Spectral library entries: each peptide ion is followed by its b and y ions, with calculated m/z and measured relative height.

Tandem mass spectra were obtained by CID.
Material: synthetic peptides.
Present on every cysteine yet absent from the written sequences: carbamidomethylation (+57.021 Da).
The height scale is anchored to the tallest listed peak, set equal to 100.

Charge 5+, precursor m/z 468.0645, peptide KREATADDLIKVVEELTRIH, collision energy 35
156.08 (54) (y1)
213.13 (6) (y3(2+))
243.15 (9) (b4(2+))
256.82 (6) (y6(3+))
258.14 (3) (b7(3+))
263.66 (14) (y4(2+))
269.16 (14) (y2)
285.20 (23) (b2)
293.67 (6) (b5(2+))
296.48 (3) (b8(3+))
299.83 (6) (y7(3+))
320.20 (46) (y5(2+))
329.19 (9) (b6(2+))
365.88 (9) (y9(3+))
371.87 (9) (b10(3+))
384.72 (31) (y6(2+))
386.70 (17) (b7(2+))
408.58 (29) (y10(3+))
414.25 (9) (b3)
425.26 (37) (y3)
444.21 (63) (b8(2+))
446.27 (46) (y11(3+))
447.59 (29) (b12(3+))
449.24 (31) (y7(2+))
480.61 (9) (b13(3+))
483.96 (91) (y12(3+))
485.28 (14) (b4)
498.78 (46) (y8(2+))
500.76 (34) (b9(2+))
522.31 (69) (y13(3+))
523.63 (20) (b14(3+))
526.31 (100) (y4)
548.31 (80) (y9(2+))
557.30 (46) (b10(2+))
560.65 (91) (y14(3+))
566.64 (49) (b15(3+))
584.33 (74) (y15(3+))
586.33 (14) (b5)
604.34 (20) (b16(3+))
612.36 (74) (y10(2+))
618.01 (20) (y16(3+))
621.35 (20) (b11(2+))
638.02 (9) (b17(3+))
639.39 (23) (y5)
641.69 (11) (y17(3+))
657.37 (6) (b6)
668.90 (20) (y11(2+))
670.88 (6) (b12(2+))
684.70 (14) (y18(3+))
690.05 (9) (b18(3+))
725.44 (9) (y12(2+))
727.75 (6) (b19(3+))
768.44 (11) (y6)
772.39 (3) (b7)
782.96 (9) (y13(2+))
784.94 (6) (b14(2+))
840.47 (14) (y14(2+))
849.46 (6) (b15(2+))
897.48 (9) (y7)

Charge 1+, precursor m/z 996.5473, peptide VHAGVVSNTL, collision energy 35
308.17 (4) (b3)
347.19 (1) (y3)
365.19 (12) (b4)
434.22 (3) (y4)
464.26 (54) (b5)
533.29 (9) (y5)
563.33 (100) (b6)
632.36 (15) (y6)
650.36 (20) (b7)
689.38 (5) (y7)
760.42 (34) (y8)
764.40 (51) (b8)
865.45 (100) (b9)
897.48 (13) (y9)

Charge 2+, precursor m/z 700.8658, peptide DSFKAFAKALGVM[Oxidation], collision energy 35
265.12 (6) (y2)
322.14 (15) (y3)
350.13 (4) (b3)
384.19 (1) (b7(2+))
426.74 (1) (y8(2+))
435.23 (13) (y4)
462.25 (1) (y9(2+))
478.23 (11) (b4)
483.76 (2) (b9(2+))
506.26 (14) (y5)
526.30 (32) (y10(2+))
540.30 (22) (b10(2+))
549.27 (32) (b5)
568.81 (3) (b11(2+))
599.84 (10) (y11(2+))
618.34 (21) (b12(2+))
634.36 (29) (y6)
643.35 (64) (y12(2+))
705.40 (17) (y7)
767.37 (25) (b7)
852.46 (73) (y8)
895.47 (20) (b8)
923.50 (100) (y9)
966.50 (15) (b9)
1051.60 (13) (y10)
1079.59 (48) (b10)
1136.61 (10) (b11)
1235.68 (30) (b12)